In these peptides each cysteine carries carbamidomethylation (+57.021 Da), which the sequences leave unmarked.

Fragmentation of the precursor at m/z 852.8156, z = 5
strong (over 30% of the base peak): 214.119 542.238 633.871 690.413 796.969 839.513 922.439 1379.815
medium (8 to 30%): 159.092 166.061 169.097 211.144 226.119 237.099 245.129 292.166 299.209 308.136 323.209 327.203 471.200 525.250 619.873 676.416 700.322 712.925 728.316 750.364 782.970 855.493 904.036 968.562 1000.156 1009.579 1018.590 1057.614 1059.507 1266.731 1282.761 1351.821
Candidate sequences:
  [Formyl]-HAAYAWPFYKPVDVEALGLHDYCDIIKHPMDMSTIK [tentative, 40%]
  none of these [tentative, 60%]
Measured neutral mass: 4259.042 Da
Ion assignments: 159.092 -> imm. W; 166.061 -> b1; 237.099 -> b2; 308.136 -> b3; 471.200 -> b4; 542.238 -> b5; 700.322 -> a6; 728.316 -> b6; 922.439 -> y8; 1059.507 -> y9

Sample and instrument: The sample material stems from Homo sapiens. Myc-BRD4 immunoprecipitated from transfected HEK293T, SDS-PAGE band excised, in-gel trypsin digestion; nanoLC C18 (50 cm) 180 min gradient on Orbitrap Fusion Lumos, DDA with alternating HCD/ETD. The sample: strain: HEK293T; material: Myc-BRD4 immunoprecipitate gel band; genotype: overexpression of Myc-BRD4. The peptides result from digestion with trypsin. Acquired on Orbitrap Fusion Lumos with HCD.